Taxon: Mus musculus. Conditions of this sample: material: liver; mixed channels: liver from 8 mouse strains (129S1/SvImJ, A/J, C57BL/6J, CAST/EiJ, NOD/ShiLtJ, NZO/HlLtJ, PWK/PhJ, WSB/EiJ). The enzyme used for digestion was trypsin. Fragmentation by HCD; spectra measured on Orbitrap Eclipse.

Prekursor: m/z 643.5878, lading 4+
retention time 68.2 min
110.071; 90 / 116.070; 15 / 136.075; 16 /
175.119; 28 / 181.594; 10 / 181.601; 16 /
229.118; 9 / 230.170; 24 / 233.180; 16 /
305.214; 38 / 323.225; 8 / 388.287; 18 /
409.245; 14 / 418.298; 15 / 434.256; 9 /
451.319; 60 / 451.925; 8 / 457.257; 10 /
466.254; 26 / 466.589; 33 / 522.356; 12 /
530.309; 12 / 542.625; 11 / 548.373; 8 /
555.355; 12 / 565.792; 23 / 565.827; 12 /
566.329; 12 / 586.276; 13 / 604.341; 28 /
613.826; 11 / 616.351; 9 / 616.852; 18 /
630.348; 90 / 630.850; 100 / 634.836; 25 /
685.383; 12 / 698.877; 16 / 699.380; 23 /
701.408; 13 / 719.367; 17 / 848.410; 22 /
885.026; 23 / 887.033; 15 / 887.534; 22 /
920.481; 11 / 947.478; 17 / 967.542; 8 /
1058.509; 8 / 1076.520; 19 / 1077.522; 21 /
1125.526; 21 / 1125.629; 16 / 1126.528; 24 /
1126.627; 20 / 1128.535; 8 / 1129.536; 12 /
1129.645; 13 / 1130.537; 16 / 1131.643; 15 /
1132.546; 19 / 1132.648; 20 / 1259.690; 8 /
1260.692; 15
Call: [TMTpro]-LRQDLEAEHVEVEDTTLNR (0.99)
PTMs: a TMTpro tag on the N-terminus
Formula: C102[13C]7H180N30[15N]2O39
Precursor error: -1.6 ppm
Intensity explained: 50%
Backbone bonds with an ion: 12 of 18
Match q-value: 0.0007
Species: Mus musculus
Observed mass: 2570.322 Da
Assignments: 175.12: y1, 604.34: y5, 719.37: y6, 848.41: y7, 947.48: y8, 1076.52: y9, 1077.52: y18 2+, 418.30: b1, 409.25: b4 2+, 530.31: b6 2+, 565.83: b7 2+, 1259.69: b8, 630.35: b8 2+, 698.88: b9 2+, 466.25: b9 3+, 1058.51: y9-H2O, 110.07: imm(H), 305.21: intact tag, 466.59: b9 3+ isotope, 566.33: b7 2+ isotope, 630.85: b8 2+ isotope, 699.38: b9 2+ isotope